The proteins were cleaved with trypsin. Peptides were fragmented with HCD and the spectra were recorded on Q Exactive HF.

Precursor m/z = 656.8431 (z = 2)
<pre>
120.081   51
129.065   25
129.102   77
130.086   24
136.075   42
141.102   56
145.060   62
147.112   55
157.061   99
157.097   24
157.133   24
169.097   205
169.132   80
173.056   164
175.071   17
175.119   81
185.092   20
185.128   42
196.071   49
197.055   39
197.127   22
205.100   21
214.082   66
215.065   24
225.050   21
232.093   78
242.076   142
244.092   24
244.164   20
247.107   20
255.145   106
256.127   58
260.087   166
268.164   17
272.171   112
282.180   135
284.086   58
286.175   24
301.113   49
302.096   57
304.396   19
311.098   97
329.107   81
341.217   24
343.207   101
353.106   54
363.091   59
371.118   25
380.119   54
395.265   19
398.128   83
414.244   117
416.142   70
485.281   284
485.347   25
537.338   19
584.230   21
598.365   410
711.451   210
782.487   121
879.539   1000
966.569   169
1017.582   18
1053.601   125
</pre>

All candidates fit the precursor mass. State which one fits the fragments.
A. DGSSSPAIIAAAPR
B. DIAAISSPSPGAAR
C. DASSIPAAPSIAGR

A, DGSSSPAIIAAAPR. b and y ions matched to peaks: 13 for A, 1 for B and 1 for C.

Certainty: 99%
Assignments:
ion	m/z
int(PA-CO)	141.10
a(2)	145.06
int(SS-H2O)	157.06
int(SP-CO)	157.10
int(AI-CO)	157.13
int(PA)	169.10
b(2)	173.06
int(SS)	175.07
y(1)	175.12
int(SP)	185.09
int(AI)	185.13
a(3)	232.09
b(3)-H2O	242.08
y(2)-NH3	255.15
int(SPA)	256.13
b(3)	260.09
y(2)	272.17
int(PAI)	282.18
b(4)-H2O	329.11
y(3)	343.21
int(PAII)	395.27
y(4)	414.24
b(5)-H2O	416.14
y(5)	485.28
int(PAIIAA)	537.34
b(7)-H2O	584.23
y(6)	598.37
y(7)	711.45
y(8)	782.49
y(9)	879.54
y(10)	966.57
y(11)	1053.60